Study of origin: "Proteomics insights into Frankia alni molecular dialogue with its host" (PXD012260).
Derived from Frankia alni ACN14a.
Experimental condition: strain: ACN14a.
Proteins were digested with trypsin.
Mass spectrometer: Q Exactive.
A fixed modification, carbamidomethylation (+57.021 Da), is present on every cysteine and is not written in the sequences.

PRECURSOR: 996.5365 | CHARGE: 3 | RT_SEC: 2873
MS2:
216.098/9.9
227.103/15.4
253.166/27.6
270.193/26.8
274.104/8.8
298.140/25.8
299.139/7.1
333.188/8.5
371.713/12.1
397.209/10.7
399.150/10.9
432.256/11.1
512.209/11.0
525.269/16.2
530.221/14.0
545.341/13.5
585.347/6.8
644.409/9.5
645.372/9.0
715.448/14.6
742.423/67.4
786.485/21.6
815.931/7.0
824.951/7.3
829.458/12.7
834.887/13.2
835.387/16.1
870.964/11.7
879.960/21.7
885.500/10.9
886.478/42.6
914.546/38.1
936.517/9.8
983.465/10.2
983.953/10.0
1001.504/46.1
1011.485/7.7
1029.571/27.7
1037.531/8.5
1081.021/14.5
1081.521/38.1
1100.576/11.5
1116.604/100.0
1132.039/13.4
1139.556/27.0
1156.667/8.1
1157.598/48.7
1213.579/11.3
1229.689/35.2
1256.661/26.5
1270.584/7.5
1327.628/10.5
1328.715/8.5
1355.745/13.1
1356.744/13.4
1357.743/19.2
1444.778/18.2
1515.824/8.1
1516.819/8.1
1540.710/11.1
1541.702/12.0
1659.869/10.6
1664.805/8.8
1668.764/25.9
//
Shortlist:
1. LRPAFGKDGTITAGSASQISDGAAAVIVASR - confident
Elemental formula: C128H215N39O43; Bonds covered: 17 of 30; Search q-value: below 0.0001; Taxon: Frankia alni; Precursor neutral mass: 2986.588 Da; Order taken from the database: L1-R2, P3-F5, G6-D8, G9-A13, G14-S15, G22-A23, A29-R31
Annotated peaks: 216.10 -> internal SQ | 253.17 -> b2-17 | 270.19 -> b2 | 274.10 -> internal DGT | 333.19 -> y3 | 432.26 -> y4 | 545.34 -> y5 | 585.35 -> b5 | 644.41 -> y6 | 715.45 -> y7 | 786.49 -> y8 | 815.93 -> b17^2+ | 870.96 -> b18-18^2+ | 879.96 -> b18^2+ | 885.50 -> b8 | 914.55 -> y10 | 1029.57 -> y11 | 1037.53 -> b21^2+ | 1100.58 -> y24-18^2+ | 1116.60 -> y12 | 1229.69 -> y13 | 1357.74 -> y14 | 1444.78 -> y15 | 1515.82 -> y16 | 1516.82 -> y16 iso1 | 1659.87 -> y18